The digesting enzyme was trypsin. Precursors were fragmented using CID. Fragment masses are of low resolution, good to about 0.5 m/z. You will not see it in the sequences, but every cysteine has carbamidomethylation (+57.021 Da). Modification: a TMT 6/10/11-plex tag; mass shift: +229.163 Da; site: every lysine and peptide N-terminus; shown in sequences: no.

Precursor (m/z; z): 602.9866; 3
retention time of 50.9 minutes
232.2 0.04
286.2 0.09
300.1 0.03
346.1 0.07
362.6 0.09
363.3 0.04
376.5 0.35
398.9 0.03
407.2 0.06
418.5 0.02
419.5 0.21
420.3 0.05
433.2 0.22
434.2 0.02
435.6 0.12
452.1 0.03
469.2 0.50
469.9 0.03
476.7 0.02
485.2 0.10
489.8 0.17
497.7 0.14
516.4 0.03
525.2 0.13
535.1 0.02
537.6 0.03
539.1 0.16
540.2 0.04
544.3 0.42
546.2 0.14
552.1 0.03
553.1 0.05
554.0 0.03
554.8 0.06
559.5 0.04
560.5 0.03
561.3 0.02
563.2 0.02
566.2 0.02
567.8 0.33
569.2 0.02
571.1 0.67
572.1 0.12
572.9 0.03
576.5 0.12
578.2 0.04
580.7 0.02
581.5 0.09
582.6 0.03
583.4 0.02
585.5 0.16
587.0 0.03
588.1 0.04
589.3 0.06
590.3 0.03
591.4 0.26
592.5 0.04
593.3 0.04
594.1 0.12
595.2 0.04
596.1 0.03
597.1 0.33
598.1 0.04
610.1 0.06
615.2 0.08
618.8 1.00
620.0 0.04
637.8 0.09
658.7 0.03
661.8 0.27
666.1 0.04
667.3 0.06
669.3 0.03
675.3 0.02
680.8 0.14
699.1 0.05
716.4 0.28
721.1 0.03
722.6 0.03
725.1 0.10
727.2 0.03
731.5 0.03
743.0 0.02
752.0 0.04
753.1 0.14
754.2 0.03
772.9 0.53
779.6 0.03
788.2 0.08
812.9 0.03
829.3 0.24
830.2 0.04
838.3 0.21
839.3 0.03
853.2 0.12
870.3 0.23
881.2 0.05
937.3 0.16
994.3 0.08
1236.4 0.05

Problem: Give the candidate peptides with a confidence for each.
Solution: FYGQLVGNQPQNGR
Est. probability: 99%

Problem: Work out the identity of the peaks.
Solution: y(5)(2+) 286.2 | y(3) 346.1 | y(7)(2+) 407.2 | y(8)(2+) 435.6 | b(6)(2+) 469.2 | y(9)(2+) 485.2 | b(7)(2+) 497.7 | y(5)-H2O 553.1 | a(3) 569.2 | y(5) 571.1 | y(5)+i 572.1 | b(9)(2+) 618.8 | b(4) 725.1 | b(12)(2+) 788.2 | b(5) 838.3 | b(5)+i 839.3 | y(8) 870.3 | b(6) 937.3 | b(7) 994.3